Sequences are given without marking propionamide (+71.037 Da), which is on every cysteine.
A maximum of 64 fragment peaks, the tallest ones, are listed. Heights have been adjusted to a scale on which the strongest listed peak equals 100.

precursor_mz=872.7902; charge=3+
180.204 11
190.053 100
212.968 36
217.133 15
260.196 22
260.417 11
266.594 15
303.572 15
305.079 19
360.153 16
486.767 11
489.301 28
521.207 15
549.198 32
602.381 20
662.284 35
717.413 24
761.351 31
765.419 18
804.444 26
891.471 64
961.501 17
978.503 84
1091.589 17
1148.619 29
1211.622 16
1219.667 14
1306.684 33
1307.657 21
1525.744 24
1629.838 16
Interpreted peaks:
mz,ion
260.196,y(2)
489.301,y(4)
602.381,y(5)
717.413,y(6)
804.444,y(7)
891.471,y(8)
978.503,y(9)
1091.589,y(10)
1148.619,y(11)
1306.684,y(13)
1629.838,y(16)
190.053,b(1)
305.079,b(2)
549.198,b(4)
662.284,b(5)
761.351,b(6)
1211.622,b(10)
1525.744,b(14)
521.207,a(4)
360.153,DPF internal
Peptide: (ac)-M(ox)DPFLVLLHSVSAGLSSSDLTQLK (confidence 99%)
Theoretical neutral mass: 2615.3517 Da | Mass error: -1.1 ppm | Intensity explained: 78% | Backbone bonds with an ion: 17 of 23 | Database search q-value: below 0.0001 | Taxon: Bos taurus

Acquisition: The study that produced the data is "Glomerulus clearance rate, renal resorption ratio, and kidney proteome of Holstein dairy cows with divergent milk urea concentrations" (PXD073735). The analysed material came from Bos taurus. Proteins were subjected to digestion with trypsin. The experiment used Q Exactive HF as its mass spectrometer.